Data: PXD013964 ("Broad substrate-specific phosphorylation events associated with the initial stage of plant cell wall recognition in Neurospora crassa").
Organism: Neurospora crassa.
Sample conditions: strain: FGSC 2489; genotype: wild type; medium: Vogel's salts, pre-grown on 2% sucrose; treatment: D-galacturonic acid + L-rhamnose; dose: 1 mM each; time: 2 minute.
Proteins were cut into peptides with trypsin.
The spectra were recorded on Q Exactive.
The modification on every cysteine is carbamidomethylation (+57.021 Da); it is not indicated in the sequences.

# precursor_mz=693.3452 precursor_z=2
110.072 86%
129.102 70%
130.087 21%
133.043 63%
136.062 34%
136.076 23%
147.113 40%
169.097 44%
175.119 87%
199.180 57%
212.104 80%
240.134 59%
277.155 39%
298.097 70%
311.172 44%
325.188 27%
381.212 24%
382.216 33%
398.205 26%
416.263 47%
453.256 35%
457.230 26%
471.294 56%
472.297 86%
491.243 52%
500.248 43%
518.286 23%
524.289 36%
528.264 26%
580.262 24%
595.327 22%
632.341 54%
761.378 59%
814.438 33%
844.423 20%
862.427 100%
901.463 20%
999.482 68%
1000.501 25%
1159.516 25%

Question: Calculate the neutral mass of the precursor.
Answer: Subtract 1.00728 from the m/z and multiply the result by 2: 1384.676 Da.

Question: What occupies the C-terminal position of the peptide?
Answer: R, that is, arginine.

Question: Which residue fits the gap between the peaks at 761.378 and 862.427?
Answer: The separation is 101.049, consistent with threonine (T) at residue mass 101.048.

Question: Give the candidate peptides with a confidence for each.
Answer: LLCHTESEGALR - 0.99

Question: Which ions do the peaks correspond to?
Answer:
y1 +R: 175.119
y4 +GAL: 416.263
y6 +SE: 632.341
y7 +E: 761.378
y8 +T: 862.427
y9 +H: 999.482
y9²⁺: 500.248
y10 +C: 1159.516
y10²⁺: 580.262
y8-H2O: 844.423
y9-H2O²⁺: 491.243
a2: 199.180
Imm-H: 110.072
Imm-C(cam): 133.043